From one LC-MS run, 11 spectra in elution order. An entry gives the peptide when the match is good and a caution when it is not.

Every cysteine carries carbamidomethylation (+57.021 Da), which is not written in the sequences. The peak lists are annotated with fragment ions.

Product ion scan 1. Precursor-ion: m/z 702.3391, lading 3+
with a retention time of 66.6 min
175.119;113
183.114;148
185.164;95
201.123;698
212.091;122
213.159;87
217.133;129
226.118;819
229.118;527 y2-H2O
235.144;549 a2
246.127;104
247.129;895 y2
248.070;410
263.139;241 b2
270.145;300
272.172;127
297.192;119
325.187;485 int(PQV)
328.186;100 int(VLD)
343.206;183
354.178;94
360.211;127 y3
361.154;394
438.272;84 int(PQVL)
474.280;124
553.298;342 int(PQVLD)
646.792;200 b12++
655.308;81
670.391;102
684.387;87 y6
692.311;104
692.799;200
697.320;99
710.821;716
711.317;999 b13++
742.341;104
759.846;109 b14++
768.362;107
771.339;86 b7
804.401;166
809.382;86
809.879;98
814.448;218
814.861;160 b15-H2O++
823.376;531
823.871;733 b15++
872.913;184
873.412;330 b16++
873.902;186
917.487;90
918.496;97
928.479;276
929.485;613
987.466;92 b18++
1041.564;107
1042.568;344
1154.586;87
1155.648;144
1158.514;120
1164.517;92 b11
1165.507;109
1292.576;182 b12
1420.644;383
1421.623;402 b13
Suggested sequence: VYAGNEHNHAAQQ(+0.98)PQVLDI
Conf.: medium, 80%
Other possibilities: VYAGNEHNHAAQQPQ(+0.98)VLDI - very low, 10%
Observed mass: 2103.995 Da

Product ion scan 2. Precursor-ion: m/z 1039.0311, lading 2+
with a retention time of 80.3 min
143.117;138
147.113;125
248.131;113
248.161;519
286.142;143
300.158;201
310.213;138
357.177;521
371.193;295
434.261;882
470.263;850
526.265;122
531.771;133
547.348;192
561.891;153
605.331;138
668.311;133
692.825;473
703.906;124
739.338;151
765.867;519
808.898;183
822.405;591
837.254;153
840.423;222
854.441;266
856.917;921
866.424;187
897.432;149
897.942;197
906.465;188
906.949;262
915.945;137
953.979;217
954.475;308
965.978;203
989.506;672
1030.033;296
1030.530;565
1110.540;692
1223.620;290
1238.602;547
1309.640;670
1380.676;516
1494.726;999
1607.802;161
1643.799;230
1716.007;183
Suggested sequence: no peptide assigned
Observed mass: 2076.048 Da

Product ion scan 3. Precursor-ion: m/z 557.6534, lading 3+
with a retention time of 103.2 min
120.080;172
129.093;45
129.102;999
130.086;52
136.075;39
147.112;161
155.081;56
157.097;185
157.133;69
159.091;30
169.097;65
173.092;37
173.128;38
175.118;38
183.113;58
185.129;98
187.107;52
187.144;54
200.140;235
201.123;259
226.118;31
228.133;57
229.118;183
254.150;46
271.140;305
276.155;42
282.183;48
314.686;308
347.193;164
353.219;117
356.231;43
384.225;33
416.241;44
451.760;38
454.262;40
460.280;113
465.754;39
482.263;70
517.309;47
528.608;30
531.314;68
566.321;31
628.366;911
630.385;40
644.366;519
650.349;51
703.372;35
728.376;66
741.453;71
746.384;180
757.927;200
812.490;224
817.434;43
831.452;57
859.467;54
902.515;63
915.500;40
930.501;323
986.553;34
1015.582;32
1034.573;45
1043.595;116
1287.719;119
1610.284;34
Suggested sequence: no confident match
Observed mass: 1669.938 Da

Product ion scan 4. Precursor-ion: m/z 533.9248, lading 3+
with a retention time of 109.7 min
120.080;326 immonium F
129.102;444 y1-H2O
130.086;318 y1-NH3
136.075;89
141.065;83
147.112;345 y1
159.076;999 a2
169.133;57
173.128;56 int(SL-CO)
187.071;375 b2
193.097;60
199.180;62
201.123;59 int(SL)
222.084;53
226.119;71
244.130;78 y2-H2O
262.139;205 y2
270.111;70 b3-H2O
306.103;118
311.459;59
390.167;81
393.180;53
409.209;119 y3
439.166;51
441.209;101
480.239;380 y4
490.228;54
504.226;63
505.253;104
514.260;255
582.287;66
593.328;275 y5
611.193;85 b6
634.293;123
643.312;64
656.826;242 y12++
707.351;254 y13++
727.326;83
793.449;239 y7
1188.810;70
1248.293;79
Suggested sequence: DATGIDPVSLIAFDK + a calcium ion in place of two protons (+37.947 Da) (site open)
Conf.: fairly high, 90%
Observed mass: 1598.753 Da

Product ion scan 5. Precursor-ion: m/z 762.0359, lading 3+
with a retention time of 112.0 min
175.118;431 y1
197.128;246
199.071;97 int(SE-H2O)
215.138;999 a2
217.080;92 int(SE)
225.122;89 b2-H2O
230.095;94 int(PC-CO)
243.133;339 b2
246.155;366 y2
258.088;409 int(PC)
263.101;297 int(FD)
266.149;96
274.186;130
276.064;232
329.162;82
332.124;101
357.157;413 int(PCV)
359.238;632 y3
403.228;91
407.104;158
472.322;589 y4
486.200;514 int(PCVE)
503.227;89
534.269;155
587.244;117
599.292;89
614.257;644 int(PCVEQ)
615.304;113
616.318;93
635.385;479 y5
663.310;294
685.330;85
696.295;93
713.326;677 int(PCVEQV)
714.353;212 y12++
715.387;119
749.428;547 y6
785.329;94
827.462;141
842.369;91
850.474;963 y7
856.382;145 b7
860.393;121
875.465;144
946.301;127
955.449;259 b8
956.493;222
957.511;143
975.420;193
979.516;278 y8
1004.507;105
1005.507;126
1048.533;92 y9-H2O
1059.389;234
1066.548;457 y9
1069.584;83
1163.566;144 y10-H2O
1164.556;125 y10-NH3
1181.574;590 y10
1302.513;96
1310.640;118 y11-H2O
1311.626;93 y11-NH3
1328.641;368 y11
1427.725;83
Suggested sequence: EIPCVEQVFDSETNYILAR with an M+1 precursor
Conf.: high, 99%
Modifications: only the fixed ones
Elemental formula: C100H155N25O34S
Share of listed intensity explained: 72%
Bond coverage: 13 of 18
Observed mass: 2283.086 Da (M+1 peak)

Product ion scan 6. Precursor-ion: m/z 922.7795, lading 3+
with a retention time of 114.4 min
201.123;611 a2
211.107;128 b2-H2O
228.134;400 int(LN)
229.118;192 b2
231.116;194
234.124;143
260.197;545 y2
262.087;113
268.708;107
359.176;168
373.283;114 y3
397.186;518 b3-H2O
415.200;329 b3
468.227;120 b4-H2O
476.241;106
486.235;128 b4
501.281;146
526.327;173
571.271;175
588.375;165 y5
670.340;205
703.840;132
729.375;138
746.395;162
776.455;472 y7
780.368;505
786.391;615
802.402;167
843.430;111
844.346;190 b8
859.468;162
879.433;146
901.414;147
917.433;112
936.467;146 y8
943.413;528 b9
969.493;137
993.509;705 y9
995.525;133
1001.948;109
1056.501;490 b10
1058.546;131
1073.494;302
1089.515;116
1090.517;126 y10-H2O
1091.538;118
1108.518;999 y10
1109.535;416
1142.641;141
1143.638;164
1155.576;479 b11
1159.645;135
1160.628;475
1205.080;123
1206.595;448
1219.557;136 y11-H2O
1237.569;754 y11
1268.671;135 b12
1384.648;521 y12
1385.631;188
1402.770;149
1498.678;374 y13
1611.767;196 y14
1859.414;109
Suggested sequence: EVWAN(+0.98)GGEVLVLNFEDGCSTTNIIK
Conf.: fairly high, 90%
Modifications: deamidation on N5
Elemental formula: C121H188N30O42S
Mass error: -1.9 ppm
Share of listed intensity explained: 56%
Bond coverage: 17 of 24
Observed mass: 2765.317 Da

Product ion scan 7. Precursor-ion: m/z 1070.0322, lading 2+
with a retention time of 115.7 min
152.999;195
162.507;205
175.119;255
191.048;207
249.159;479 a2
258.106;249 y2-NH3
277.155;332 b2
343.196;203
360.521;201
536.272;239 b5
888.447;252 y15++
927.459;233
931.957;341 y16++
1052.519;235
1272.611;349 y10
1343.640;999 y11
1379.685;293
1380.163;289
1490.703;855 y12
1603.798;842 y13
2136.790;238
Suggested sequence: YLSTALFADLFTEKELQQ with a sodium ion in place of a proton (+21.982 Da) (unlocalised)
Conf.: low, 40%
Observed mass: 2138.050 Da

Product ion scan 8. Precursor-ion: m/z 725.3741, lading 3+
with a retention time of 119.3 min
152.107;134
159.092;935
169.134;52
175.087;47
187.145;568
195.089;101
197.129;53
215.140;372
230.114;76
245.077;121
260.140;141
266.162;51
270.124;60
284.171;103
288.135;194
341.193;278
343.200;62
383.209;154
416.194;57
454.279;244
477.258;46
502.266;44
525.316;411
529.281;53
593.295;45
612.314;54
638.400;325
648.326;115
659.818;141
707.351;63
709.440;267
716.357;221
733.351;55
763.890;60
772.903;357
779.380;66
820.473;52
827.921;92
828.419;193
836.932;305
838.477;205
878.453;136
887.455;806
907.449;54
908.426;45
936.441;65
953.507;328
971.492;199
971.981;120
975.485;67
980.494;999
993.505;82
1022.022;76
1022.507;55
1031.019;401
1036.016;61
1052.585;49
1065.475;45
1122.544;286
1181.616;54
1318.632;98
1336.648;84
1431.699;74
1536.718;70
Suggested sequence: none found
Observed mass: 2173.100 Da

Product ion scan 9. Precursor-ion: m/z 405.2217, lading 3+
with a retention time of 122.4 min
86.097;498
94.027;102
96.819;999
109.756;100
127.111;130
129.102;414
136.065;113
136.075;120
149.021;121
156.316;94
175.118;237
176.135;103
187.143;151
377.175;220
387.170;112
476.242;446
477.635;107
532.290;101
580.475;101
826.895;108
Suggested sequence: none found
Observed mass: 1212.643 Da

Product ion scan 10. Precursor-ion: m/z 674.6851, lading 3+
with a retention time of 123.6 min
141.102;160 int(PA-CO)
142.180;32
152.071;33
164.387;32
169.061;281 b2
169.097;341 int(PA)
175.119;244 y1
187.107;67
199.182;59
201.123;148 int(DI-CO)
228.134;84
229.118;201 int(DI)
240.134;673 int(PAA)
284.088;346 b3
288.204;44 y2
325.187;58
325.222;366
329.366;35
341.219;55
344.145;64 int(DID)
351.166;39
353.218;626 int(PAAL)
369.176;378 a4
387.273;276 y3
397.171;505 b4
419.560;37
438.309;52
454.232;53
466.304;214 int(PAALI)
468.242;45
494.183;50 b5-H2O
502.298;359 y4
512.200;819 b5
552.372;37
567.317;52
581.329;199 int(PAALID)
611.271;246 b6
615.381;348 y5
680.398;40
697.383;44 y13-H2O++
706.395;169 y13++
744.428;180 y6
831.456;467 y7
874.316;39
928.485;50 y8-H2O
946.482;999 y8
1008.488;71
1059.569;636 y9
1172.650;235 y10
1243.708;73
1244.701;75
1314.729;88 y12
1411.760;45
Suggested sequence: AN(-17.03)DIDVPAALIDSEIDVLR
Conf.: medium, 75%
Observed mass: 2021.033 Da

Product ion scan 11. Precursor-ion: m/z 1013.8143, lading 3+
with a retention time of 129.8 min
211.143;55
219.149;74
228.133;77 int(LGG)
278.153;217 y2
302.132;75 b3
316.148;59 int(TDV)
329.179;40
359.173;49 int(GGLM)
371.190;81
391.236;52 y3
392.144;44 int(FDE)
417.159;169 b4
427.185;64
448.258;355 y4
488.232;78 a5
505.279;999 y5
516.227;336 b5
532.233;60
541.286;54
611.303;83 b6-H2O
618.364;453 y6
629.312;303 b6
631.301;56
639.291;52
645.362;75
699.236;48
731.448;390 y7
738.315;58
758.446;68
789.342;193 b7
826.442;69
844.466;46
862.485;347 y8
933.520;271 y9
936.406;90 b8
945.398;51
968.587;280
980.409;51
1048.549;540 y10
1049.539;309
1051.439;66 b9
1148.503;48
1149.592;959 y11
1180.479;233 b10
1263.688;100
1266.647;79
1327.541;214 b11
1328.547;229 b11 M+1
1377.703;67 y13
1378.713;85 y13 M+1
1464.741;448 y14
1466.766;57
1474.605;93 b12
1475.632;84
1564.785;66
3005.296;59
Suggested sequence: AETDVLCFDEFFVSDITDAMLLGGLMK with an M+2 precursor
Conf.: high, 99%
Modifications: only the fixed ones
Elemental formula: C135H209N29O44S3
Share of listed intensity explained: 78%
Bond coverage: 22 of 26
Observed mass: 3038.421 Da (M+2 peak)

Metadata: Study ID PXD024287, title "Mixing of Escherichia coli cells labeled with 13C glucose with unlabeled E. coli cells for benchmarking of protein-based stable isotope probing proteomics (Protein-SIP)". The sample was sourced from Escherichia coli. Sample conditions: strain: K-12; material: cell pellet; medium: M9 minimal medium with glucose. The enzyme used for digestion was trypsin. Data were collected with HCD fragmentation on Q Exactive Plus.